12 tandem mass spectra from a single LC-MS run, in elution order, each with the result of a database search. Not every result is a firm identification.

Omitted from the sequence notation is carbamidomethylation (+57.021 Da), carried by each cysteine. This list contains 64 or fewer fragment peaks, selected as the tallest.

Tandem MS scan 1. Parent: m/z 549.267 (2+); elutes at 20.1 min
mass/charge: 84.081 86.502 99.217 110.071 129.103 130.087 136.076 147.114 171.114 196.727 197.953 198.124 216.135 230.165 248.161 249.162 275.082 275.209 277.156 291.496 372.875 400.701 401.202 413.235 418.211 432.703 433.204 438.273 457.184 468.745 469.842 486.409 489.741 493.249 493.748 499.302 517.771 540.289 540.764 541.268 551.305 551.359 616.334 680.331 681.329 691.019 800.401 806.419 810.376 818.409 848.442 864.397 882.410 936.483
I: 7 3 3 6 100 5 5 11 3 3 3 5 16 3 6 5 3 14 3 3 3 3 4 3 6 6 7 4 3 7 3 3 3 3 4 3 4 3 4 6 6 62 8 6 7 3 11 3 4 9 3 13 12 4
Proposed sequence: no peptide assigned

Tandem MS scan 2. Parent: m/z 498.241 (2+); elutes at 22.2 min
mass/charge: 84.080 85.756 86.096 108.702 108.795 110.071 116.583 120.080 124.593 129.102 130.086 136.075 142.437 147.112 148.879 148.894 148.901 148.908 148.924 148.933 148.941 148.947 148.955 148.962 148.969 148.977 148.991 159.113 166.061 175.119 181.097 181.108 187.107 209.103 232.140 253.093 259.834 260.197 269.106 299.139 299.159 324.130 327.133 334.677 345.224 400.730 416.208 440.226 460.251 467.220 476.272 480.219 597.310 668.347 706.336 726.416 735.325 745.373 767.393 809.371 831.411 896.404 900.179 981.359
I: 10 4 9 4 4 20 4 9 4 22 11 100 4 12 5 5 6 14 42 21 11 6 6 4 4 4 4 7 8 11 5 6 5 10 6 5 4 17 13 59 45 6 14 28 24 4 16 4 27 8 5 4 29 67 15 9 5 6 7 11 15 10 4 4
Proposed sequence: no reliable match
Seems to contain ions of: YYAHDLGR/2 at m/z 497.74, with y1 175.119, y2 232.140, b2 327.133, y3 345.224, y4 460.251, y5 597.310, y6 668.347, y7 831.411

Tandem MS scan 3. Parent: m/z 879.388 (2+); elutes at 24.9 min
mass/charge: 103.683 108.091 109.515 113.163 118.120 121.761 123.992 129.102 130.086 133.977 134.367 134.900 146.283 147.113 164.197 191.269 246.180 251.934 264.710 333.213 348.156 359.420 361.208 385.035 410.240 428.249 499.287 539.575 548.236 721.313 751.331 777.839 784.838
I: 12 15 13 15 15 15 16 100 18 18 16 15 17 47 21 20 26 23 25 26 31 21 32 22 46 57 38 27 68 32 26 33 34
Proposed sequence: no reliable match

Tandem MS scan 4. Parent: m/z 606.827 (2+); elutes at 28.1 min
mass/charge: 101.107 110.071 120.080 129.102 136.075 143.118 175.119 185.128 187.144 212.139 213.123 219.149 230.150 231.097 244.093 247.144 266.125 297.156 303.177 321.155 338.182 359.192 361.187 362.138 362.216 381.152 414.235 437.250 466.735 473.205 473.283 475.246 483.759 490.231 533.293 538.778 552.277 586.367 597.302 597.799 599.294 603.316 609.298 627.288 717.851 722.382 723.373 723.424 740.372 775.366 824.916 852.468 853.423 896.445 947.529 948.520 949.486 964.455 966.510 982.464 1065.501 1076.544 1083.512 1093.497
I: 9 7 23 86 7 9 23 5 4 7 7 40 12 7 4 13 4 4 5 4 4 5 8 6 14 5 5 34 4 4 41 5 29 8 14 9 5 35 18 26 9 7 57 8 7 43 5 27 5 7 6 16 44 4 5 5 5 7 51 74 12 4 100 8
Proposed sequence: unidentified

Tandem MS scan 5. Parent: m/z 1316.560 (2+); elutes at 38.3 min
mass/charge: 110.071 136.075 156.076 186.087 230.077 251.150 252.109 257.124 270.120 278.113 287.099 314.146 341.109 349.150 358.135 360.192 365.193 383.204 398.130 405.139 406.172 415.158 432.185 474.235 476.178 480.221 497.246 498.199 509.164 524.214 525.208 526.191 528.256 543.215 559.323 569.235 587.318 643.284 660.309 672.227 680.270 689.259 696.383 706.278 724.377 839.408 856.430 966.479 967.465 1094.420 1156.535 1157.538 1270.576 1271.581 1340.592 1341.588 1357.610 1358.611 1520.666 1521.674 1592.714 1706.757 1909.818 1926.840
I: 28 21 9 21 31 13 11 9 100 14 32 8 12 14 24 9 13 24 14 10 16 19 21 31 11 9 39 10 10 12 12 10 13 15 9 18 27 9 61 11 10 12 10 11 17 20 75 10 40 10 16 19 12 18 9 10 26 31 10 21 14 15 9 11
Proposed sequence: unidentified

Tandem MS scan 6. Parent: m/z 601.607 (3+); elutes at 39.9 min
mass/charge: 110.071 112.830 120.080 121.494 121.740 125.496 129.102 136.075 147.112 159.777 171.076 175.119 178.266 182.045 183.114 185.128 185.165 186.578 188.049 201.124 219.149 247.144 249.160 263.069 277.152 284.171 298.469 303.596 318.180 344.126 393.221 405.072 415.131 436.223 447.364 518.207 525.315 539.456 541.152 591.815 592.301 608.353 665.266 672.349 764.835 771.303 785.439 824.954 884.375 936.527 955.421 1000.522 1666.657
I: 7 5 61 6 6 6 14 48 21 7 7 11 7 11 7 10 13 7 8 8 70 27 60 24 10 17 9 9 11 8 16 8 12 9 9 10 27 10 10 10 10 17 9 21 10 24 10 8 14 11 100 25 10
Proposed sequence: not identified

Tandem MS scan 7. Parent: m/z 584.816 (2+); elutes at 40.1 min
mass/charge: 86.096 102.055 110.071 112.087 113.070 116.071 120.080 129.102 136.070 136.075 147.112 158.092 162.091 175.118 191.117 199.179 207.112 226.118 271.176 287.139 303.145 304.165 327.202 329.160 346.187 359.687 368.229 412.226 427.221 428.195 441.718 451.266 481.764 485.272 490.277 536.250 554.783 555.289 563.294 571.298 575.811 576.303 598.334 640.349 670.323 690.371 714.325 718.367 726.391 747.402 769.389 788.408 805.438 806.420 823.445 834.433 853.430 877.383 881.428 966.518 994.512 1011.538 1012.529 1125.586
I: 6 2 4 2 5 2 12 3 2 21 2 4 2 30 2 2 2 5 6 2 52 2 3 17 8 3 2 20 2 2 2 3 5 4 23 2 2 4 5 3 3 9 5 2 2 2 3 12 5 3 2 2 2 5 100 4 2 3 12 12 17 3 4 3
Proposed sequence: no reliable match

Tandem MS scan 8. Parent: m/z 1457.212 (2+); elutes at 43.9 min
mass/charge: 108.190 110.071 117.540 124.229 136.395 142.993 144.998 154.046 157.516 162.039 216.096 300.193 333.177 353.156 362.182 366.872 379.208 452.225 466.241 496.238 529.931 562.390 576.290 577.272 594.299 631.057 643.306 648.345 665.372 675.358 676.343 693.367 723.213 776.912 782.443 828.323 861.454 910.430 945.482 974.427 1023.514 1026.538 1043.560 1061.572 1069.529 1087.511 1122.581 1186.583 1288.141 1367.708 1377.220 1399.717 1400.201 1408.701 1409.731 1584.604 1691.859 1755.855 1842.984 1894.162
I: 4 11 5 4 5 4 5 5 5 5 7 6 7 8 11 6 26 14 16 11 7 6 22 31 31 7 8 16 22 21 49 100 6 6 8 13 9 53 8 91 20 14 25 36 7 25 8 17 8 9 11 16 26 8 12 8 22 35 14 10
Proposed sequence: not identified

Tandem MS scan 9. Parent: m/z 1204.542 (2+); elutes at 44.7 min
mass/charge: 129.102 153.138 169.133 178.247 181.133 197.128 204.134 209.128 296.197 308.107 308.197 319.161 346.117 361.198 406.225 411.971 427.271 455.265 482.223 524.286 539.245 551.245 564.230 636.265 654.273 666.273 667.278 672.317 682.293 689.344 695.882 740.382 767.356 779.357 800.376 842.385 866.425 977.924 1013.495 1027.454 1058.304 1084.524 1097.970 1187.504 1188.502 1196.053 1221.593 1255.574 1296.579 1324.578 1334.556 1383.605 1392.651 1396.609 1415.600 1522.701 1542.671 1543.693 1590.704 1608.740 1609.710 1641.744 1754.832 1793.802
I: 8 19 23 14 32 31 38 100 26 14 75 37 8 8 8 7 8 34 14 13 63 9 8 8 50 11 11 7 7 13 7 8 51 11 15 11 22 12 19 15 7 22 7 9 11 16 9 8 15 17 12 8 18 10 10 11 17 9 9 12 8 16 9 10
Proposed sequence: no confident match

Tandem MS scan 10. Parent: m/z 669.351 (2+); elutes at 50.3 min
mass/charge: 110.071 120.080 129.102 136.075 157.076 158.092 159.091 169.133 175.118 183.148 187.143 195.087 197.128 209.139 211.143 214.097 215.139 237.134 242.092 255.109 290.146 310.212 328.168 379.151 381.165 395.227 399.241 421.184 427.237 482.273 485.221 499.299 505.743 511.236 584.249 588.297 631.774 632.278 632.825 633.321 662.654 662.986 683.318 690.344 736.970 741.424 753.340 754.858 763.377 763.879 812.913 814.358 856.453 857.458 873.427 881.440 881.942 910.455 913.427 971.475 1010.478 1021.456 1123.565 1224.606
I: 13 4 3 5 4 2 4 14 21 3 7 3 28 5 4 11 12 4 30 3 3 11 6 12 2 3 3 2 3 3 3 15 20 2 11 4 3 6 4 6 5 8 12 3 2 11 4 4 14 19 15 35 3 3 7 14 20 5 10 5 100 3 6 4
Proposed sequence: no confident match

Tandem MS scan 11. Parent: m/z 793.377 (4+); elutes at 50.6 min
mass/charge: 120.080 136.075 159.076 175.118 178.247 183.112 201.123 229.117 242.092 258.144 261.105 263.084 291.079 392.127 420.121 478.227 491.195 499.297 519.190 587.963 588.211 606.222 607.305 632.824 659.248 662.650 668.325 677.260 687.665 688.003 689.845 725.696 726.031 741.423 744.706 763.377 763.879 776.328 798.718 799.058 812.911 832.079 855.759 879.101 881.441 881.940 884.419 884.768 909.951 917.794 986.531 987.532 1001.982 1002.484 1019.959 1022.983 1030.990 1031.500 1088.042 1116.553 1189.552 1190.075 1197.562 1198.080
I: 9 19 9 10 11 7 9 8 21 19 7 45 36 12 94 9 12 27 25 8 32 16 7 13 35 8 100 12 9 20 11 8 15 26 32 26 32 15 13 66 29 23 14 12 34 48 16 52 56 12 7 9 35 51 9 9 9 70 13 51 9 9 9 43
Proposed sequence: unidentified

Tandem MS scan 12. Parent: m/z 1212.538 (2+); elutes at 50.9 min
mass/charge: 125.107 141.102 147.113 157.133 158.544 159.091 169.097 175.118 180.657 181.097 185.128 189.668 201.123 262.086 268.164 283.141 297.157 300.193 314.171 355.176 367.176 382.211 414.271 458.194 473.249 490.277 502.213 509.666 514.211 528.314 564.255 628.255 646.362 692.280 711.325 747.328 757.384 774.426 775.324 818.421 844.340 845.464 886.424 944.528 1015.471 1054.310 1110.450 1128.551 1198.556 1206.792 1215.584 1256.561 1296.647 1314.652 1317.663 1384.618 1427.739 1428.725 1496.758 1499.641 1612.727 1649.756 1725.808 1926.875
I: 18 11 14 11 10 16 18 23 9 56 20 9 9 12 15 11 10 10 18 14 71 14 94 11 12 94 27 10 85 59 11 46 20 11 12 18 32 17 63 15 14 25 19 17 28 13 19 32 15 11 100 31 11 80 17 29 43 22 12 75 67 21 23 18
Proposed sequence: no peptide assigned

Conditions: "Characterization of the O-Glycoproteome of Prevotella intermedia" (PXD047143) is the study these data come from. The material is from Prevotella intermedia ATCC 25611 = DSM 20706. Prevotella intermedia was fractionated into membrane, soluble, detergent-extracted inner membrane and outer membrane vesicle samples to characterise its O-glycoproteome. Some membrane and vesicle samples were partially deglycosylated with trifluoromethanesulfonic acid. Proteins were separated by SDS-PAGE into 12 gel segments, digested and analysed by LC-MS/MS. Experimental condition: strain: ATCC 25611. For digestion, trypsin was used. The experiment used Orbitrap Fusion Lumos as its mass spectrometer.